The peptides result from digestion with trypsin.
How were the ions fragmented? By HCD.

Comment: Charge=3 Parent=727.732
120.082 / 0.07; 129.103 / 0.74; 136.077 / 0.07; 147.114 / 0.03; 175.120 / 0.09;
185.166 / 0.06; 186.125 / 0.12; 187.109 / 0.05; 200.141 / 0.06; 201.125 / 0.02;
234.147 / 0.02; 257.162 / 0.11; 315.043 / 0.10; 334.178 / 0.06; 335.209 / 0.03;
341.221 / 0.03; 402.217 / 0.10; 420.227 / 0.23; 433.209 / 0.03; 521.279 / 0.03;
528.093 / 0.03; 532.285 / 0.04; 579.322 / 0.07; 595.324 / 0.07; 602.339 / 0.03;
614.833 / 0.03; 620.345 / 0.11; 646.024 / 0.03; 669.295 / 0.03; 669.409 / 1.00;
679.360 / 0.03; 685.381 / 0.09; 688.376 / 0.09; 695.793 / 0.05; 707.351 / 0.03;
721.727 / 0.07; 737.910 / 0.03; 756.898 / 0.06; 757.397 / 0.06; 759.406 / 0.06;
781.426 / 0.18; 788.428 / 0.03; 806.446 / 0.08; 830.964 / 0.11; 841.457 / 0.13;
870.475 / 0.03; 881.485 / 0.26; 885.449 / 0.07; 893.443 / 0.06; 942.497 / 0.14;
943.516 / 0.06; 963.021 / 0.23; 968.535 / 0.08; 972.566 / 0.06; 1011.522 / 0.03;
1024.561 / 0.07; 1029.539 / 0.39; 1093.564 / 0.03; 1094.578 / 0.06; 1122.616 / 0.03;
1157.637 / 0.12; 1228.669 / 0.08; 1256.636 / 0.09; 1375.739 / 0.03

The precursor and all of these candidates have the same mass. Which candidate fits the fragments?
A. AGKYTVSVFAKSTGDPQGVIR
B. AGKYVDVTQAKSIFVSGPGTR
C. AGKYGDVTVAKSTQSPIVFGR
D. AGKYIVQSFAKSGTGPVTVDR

A
b and y ions matched: 24 for A, 5 for B, 5 for C and 5 for D.

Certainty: near certain, 99%
Annotation: y1 = 175.120 | y6 = 669.409 | y6^2 = 335.209 | y8 = 841.457 | y9 = 942.497 | y10 = 1029.539 | y11 = 1157.637 | y11^2 = 579.322 | y12 = 1228.669 | y12^2 = 614.833 | y13 = 1375.739 | y13^2 = 688.376 | y14^2 = 737.910 | y15^2 = 781.426 | y16^2 = 830.964 | y17^2 = 881.485 | y18^2 = 963.021 | b3 = 257.162 | b4 = 420.227 | b5 = 521.279 | b6 = 620.345 | b8 = 806.446 | b10 = 1024.561 | b15^2 = 756.898 | y10-H2O = 1011.522 | b4-H2O = 402.217 | b6-H2O = 602.339 | b8-H2O = 788.428 | p-H2O^3 = 721.727 | int. GK = 186.125 | int. VS = 187.109 | int. AK = 200.141 | int. TV = 201.125 | int. SVF = 334.178 | imm. F = 120.082 | imm. Y = 136.077 | b15^2 iso1 = 757.397